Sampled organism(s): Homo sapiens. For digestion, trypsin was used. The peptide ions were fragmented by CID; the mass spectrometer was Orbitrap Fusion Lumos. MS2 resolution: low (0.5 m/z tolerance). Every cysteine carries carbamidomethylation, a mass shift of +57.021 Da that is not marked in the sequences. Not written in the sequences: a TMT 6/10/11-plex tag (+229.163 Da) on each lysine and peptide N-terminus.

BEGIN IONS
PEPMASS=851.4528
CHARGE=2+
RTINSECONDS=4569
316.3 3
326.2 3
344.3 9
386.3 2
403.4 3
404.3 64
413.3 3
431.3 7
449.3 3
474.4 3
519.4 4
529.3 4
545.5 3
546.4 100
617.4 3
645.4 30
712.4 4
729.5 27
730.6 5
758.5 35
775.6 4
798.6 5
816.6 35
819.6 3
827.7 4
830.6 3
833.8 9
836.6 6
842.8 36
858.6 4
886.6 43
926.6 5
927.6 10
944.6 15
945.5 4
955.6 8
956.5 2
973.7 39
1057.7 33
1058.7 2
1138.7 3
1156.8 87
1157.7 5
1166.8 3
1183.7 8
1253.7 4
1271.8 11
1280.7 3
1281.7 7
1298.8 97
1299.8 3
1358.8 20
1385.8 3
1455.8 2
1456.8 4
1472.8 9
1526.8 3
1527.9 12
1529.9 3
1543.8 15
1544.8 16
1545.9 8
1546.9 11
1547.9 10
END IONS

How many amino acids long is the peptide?
A total of 14 residues.

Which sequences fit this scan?
NSDVLQSPLDSAAR
How sure: 0.99

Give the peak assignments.
316.3 is a1+; 344.3 is b1+; 386.3 is y4-H2O+; 403.4 is a2+; 404.3 is y4+; 413.3 is b2-H2O+; 431.3 is b2+; 519.4 is y5+; 529.3 is b3-NH3+; 546.4 is b3+; 617.4 is a4+; 645.4 is b4+; 712.4 is y7-NH3+; 729.5 is y7+; 758.5 is b5+; 798.6 is y8-H2O+; 816.6 is y8+; 842.8 is p-H2O++; 858.6 is a6+; 886.6 is b6+; 926.6 is y9-H2O+; 927.6 is y9-NH3+; 944.6 is y9+; 945.5 is y9+ iso1; 955.6 is b7-H2O+; 973.7 is b7+; 1057.7 is y10+; 1058.7 is y10+ iso1; 1138.7 is y11-H2O+; 1156.8 is y11+; 1157.7 is y11+ iso1; 1166.8 is b9-NH3+; 1183.7 is b9+; 1253.7 is y12-H2O+; 1271.8 is y12+; 1280.7 is b10-H2O+; 1281.7 is b10-NH3+; 1298.8 is b10+; 1299.8 is b10+ iso1; 1358.8 is y13+; 1385.8 is b11+; 1456.8 is b12+; 1527.9 is b13+

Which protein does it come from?
Procollagen galactosyltransferase 1 (COLGALT1, Q8NBJ5), residues 606 to 619.